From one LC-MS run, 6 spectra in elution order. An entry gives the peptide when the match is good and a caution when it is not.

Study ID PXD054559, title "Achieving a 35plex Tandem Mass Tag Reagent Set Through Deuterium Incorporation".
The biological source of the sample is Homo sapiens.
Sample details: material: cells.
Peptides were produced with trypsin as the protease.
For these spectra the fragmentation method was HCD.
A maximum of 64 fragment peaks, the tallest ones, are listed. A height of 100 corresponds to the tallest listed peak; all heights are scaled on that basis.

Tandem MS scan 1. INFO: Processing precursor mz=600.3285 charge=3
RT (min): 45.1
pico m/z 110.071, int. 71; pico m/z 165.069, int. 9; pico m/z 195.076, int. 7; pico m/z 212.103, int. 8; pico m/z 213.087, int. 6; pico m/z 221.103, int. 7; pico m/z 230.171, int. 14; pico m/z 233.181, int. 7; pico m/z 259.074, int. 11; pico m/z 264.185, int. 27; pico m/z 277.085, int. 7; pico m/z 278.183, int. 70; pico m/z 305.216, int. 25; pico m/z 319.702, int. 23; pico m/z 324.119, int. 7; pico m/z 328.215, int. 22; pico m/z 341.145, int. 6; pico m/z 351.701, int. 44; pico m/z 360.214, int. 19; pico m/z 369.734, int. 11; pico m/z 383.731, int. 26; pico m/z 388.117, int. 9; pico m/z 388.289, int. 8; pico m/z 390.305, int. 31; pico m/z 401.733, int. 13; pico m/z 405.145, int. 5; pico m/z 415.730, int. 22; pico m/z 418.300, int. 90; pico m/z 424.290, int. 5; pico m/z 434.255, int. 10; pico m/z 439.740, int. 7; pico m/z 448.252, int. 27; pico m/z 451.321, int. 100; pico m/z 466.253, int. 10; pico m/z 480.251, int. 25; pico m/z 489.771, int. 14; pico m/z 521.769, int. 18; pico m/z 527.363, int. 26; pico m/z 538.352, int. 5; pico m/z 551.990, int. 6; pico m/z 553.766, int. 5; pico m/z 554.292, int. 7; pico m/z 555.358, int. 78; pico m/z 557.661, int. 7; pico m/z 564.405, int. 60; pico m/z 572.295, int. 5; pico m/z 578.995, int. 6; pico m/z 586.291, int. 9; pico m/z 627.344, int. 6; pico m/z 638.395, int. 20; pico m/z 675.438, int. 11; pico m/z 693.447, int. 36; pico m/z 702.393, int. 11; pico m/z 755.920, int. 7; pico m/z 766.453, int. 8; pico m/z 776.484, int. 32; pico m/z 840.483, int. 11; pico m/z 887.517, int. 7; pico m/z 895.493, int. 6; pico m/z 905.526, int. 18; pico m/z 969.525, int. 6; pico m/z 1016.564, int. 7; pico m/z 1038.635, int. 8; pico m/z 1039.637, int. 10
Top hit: (+304.21)-IHM(+15.99)QEM(+15.99)ELK(+304.21), probability 99%
Theoretical neutral mass: 1797.9614 Da
Protein's organism: Homo sapiens
What each peak is: 110.071 Imm-H | 259.074 internal-EM(+15.99)-H2O | 277.085 internal-EM(+15.99) | 278.183 b2²⁺ | 305.216 tag ion | 351.701 b3²⁺ | 390.305 a1 | 405.145 internal-M(+15.99)QE | 415.730 b4²⁺ | 418.300 b1 | 451.321 y1 | 480.251 b5²⁺ | 527.363 a2 | 553.766 b6²⁺ | 555.358 b2 | 564.405 y2 | 578.995 precursor-CH4SO³⁺ | 638.395 b3-CH4SO | 675.438 y3-H2O | 693.447 y3 | 702.393 b3 | 766.453 b4-CH4SO | 776.484 y4-CH4SO | 840.483 y4 | 895.493 b5-CH4SO | 905.526 y5-CH4SO | 969.525 y5

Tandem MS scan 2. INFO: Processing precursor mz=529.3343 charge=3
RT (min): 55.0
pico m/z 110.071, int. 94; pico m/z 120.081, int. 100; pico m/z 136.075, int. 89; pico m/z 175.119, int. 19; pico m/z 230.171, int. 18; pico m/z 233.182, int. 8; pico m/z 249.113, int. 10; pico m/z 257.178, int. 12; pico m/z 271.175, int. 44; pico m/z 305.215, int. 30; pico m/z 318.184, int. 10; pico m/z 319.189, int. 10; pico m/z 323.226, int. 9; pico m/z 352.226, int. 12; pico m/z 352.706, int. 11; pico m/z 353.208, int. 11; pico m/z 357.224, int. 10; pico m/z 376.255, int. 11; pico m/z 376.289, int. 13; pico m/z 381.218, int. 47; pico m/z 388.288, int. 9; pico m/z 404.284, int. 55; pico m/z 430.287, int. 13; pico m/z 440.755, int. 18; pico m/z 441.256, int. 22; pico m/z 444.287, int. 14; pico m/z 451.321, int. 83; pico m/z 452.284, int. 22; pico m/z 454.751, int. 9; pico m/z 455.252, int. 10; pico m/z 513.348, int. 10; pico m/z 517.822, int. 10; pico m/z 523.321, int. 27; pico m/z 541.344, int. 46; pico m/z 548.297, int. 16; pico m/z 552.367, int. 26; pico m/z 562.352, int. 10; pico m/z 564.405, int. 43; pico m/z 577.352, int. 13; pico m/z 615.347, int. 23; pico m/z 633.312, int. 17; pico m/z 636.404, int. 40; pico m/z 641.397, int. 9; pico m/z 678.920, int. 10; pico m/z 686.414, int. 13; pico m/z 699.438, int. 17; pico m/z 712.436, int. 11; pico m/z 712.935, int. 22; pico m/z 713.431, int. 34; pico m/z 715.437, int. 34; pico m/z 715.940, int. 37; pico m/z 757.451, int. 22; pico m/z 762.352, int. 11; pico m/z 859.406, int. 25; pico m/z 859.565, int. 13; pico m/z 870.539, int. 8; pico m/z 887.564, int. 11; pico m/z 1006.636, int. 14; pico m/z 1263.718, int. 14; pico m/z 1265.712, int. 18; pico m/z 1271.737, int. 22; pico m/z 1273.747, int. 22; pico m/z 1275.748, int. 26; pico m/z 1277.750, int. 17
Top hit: (+304.21)-RLEALFTK(+304.21), probability 95%
Theoretical neutral mass: 1584.9849 Da
Protein's organism: Homo sapiens
What each peak is: 120.081 Imm-F | 305.215 tag ion | 352.226 b3²⁺ | 444.287 b5²⁺ | 451.321 y1 | 517.822 b6²⁺ | 552.367 y2 | 686.414 b3-NH3 | 699.438 y3 | 757.451 b4-NH3 | 859.565 a5 | 870.539 b5-NH3 | 887.564 b5

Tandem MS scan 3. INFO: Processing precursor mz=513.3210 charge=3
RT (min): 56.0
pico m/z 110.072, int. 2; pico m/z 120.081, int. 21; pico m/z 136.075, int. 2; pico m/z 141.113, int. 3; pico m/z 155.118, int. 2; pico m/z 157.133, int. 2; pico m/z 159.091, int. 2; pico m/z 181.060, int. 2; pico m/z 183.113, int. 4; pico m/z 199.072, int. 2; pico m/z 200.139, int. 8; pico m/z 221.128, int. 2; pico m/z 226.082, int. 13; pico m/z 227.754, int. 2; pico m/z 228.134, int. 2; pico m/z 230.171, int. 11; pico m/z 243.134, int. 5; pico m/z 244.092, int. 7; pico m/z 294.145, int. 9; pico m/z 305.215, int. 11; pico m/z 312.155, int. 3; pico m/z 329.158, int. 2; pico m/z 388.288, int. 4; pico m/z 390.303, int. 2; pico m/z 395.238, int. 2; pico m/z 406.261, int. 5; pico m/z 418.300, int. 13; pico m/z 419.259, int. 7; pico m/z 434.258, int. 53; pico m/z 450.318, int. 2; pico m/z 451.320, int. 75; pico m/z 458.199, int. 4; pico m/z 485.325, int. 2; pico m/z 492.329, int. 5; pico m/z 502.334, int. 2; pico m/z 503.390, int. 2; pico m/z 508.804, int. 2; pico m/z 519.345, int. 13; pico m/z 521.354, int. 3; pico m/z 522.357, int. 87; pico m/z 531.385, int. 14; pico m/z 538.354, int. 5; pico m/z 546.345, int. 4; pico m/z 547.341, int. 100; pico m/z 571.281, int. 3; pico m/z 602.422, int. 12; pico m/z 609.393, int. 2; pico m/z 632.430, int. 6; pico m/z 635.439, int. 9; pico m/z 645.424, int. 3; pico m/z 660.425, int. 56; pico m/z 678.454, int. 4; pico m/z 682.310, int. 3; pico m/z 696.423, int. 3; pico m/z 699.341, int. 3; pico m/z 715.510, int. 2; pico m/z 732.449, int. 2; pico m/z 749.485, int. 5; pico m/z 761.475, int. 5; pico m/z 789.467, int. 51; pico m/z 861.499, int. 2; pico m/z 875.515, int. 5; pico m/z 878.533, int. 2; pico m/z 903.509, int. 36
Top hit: (+304.21)-EIIENLAK(+304.21), probability 50%; else (+304.21)-ELLENLAK(+304.21), probability 50%
What each peak is (top candidate): 200.139 internal-NL-CO | 226.082 internal-EN-H2O | 228.134 internal-NL | 243.134 internal-IE | 244.092 internal-EN | 305.215 tag ion | 406.261 a1 | 434.258 b1 | 451.320 y1 | 519.345 a2 | 522.357 y2 | 547.341 b2 | 632.430 a3 | 635.439 y3 | 660.425 b3 | 749.485 y4 | 761.475 a4 | 789.467 b4 | 861.499 y5-NH3 | 875.515 a5 | 878.533 y5 | 903.509 b5

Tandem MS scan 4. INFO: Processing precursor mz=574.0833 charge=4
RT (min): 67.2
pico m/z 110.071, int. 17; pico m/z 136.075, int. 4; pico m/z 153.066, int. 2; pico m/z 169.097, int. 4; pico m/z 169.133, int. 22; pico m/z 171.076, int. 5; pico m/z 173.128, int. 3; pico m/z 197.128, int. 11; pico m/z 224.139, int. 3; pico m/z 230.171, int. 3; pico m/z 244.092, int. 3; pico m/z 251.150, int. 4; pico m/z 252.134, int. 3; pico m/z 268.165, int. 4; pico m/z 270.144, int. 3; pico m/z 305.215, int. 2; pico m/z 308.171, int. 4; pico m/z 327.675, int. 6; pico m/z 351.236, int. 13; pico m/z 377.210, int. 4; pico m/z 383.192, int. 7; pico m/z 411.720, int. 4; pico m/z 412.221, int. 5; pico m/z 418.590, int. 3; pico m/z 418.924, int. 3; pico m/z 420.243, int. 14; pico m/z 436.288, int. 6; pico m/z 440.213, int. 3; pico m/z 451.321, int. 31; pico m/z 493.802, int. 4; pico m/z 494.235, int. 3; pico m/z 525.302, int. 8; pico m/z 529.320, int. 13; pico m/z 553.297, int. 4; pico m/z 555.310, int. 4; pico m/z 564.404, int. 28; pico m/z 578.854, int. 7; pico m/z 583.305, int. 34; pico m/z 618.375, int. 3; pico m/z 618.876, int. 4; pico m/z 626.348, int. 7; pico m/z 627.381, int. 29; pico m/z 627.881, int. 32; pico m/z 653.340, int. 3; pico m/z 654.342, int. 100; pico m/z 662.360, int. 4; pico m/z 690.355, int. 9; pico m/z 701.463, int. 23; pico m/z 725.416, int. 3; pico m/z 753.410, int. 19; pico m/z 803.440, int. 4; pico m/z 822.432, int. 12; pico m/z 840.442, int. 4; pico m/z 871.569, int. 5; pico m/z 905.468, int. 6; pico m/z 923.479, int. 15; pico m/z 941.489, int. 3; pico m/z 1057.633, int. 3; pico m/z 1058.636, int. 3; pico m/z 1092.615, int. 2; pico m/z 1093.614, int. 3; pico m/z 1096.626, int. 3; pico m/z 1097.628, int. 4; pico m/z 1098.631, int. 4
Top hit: (+304.21)-DYAVSTVPVADGLHLK(+304.21), probability 99%
Theoretical neutral mass: 2292.2975 Da
Protein's organism: Homo sapiens
What each peak is: 110.071 Imm-H | 136.075 Imm-Y | 169.133 internal-VP-CO | 197.128 internal-VP | 244.092 internal-ADG | 251.150 internal-LH | 268.165 internal-PVA | 305.215 tag ion | 308.171 internal-GLH | 351.236 y3²⁺ | 383.192 internal-PVAD | 418.590 y9³⁺ | 418.924 y9³⁺+i | 420.243 b1 | 436.288 y5²⁺ | 440.213 internal-PVADG | 451.321 y1 | 493.802 y6²⁺ | 529.320 y7²⁺ | 553.297 internal-PVADGL | 555.310 a2 | 564.404 y2 | 578.854 y8²⁺ | 583.305 b2 | 618.375 y9-H2O²⁺ | 618.876 y9-H2O²⁺+i | 626.348 a3 | 627.381 y9²⁺ | 627.881 y9²⁺+i | 654.342 b3 | 701.463 y3 | 725.416 a4 | 753.410 b4 | 822.432 b5-H2O | 840.442 b5 | 871.569 y5 | 923.479 b6-H2O | 941.489 b6 | 1057.633 y7 | 1058.636 y7+i

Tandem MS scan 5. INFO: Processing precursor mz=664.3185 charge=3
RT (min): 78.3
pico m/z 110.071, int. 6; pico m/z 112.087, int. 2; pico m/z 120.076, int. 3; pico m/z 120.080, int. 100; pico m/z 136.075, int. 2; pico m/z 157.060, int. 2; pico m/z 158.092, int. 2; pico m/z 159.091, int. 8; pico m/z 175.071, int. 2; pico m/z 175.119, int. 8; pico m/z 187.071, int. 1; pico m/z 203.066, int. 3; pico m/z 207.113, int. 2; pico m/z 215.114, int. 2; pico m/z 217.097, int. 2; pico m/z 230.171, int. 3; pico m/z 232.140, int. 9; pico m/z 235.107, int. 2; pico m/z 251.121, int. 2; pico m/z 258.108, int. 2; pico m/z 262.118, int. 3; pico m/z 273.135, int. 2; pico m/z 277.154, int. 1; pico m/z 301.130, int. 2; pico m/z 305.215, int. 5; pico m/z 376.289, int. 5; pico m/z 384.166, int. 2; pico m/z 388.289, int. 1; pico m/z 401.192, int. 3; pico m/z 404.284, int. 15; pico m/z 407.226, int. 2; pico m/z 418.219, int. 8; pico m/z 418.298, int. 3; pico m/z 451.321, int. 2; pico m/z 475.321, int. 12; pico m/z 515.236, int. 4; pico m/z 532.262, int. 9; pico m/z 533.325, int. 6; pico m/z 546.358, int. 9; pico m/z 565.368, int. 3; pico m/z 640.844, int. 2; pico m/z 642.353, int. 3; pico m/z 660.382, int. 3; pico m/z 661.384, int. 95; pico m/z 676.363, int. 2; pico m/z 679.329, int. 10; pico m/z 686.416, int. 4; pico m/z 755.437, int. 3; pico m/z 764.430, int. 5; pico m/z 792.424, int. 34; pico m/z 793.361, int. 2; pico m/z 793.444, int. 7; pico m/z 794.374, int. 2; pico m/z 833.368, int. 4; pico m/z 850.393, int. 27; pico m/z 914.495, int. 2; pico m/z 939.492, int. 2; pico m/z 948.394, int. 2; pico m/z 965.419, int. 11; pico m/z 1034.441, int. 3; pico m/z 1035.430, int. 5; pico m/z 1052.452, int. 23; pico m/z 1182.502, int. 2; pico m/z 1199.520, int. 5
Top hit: (+304.21)-VAADMFSDGNFNWGR, probability 99%
Theoretical neutral mass: 1989.9328 Da
Protein's organism: Homo sapiens
What each peak is: 112.087 Imm-R-NH3 | 120.080 Imm-F | 158.092 y1-NH3 | 159.091 Imm-W | 175.071 internal-SD-CO | 175.119 y1 | 187.071 internal-AD | 203.066 internal-SD | 207.113 internal-FS-CO | 215.114 y2-NH3 | 217.097 internal-FS-H2O | 232.140 y2 | 235.107 internal-FS | 258.108 internal-AAD | 262.118 internal-NF | 273.135 internal-NW-CO | 301.130 internal-NW | 305.215 tag ion | 376.289 a1 | 401.192 y3-NH3 | 404.284 b1 | 418.219 y3 | 475.321 b2 | 515.236 y4-NH3 | 532.262 y4 | 546.358 b3 | 661.384 b4 | 679.329 y5 | 764.430 a5 | 792.424 b5 | 833.368 y7-NH3 | 850.393 y7 | 939.492 b6 | 948.394 y8-NH3 | 965.419 y8 | 1034.441 y9-H2O | 1035.430 y9-NH3 | 1052.452 y9 | 1182.502 y10-NH3 | 1199.520 y10

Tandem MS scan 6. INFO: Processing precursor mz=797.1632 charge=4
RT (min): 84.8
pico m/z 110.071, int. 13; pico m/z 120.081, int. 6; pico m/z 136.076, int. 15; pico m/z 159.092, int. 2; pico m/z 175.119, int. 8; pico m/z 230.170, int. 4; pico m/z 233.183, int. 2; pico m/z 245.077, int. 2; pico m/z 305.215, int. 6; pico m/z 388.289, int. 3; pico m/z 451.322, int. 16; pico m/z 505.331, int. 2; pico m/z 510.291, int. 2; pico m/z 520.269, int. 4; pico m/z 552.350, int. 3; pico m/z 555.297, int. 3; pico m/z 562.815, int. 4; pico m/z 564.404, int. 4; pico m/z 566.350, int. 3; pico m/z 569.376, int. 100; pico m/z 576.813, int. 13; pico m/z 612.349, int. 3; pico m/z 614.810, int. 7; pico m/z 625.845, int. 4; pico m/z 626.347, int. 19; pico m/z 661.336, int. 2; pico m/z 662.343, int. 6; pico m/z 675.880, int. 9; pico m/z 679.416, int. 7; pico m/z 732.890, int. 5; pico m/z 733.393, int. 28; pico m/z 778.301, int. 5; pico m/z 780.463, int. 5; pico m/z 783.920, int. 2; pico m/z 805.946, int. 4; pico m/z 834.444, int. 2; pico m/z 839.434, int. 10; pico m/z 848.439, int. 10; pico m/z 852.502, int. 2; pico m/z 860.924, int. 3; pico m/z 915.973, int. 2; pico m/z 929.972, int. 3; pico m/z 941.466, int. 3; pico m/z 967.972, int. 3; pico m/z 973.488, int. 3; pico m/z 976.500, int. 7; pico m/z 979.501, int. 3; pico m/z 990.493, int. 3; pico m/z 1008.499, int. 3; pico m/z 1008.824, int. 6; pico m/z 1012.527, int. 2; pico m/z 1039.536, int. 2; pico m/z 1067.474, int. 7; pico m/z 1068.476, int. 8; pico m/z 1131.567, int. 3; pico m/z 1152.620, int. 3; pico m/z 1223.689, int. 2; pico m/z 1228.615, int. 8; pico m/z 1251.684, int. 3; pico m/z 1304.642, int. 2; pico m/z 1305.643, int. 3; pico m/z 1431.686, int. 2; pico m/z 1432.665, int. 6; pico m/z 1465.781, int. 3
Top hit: (+304.21)-ISGEQYGIHSDVWSLGISFM(+15.99)ELALGR, probability 40%; else (+304.21)-ISGEQYGIHSDVW(+15.99)SLGISFMELALGR, probability 15%
What each peak is (top candidate): 110.071 Imm-H | 120.081 Imm-F | 136.076 Imm-Y | 159.092 Imm-W | 175.119 y1 | 305.215 tag ion | 505.331 b2 | 520.269 y9²⁺ | 576.813 y10²⁺ | 839.434 y15-NH3²⁺ | 1008.499 b16-H2O²⁺ | 1039.536 b7 | 1152.620 b8